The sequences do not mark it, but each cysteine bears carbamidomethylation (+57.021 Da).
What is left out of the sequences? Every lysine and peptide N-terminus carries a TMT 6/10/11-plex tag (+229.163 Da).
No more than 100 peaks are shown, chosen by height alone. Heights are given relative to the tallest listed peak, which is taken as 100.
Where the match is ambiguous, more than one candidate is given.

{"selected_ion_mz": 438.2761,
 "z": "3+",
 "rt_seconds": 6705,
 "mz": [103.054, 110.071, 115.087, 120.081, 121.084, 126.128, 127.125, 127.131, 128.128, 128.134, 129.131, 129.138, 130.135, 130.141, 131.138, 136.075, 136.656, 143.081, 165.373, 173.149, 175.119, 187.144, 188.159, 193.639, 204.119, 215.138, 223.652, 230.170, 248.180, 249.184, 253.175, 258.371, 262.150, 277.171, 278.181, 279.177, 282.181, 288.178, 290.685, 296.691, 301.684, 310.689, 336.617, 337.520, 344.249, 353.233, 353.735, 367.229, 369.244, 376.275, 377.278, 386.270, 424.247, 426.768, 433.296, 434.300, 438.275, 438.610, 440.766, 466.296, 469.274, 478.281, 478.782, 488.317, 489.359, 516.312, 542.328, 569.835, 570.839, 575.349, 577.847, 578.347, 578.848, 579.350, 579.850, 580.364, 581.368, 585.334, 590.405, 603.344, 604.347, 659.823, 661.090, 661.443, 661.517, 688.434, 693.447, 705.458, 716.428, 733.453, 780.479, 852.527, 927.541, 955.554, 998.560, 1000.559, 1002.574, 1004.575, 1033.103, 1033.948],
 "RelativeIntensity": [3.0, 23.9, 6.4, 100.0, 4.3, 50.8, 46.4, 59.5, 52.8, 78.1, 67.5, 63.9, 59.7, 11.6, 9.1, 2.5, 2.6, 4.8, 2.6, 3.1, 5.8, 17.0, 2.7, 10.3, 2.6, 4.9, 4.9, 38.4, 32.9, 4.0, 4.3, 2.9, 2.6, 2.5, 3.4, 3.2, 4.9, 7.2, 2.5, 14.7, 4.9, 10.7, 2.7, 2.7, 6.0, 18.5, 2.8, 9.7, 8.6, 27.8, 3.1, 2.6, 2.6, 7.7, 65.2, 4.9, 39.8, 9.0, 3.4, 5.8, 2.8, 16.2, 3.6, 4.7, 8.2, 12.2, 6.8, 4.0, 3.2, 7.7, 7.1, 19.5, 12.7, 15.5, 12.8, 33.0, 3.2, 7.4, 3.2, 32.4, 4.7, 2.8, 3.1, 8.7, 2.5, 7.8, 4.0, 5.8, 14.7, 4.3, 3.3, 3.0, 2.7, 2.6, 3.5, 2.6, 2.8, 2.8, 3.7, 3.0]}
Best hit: RFSLFGK (prob. 0.75) or RFSIFGK (prob. 0.20)
Observed mass: 1311.806 Da
Peak labels, taking the likeliest candidate:
120.081 → immonium F
128.134 → tag reporter
129.131 → tag reporter
433.296 → y2
129.138 → tag reporter
130.135 → tag reporter
127.131 → tag reporter
128.128 → tag reporter
126.128 → tag reporter
127.125 → tag reporter
438.275 → precursor^3
230.170 → cleaved tag
580.364 → y3
603.344 → b3-NH3
376.275 → y1
716.428 → b4-NH3
516.312 → b2-NH3
130.141 → tag reporter
310.689 → b3^2
193.639 → b1^2
367.229 → b4^2
131.138 → tag reporter
438.610 → precursor^3+i
705.458 → a4
434.300 → y2+i
301.684 → b3-H2O^2
604.347 → b3-NH3+i
733.453 → b4
121.084 → immonium F+i
693.447 → y4
440.766 → b5^2
780.479 → y5
581.368 → y3+i
377.278 → y1+i
469.274 → b6^2
927.541 → y6
386.270 → b1
290.685 → y3^2

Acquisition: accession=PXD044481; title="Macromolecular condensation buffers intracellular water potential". The specimen is from Mus musculus. Sample details: material: primary lung fibroblasts; tmt channels: control, hypoosmotic, hyperosmotic, low temperature, high temperature (duplicates) mixed in one run. Digestion was done with trypsin. The fragmentation method was HCD, and the measurements were made on Q Exactive.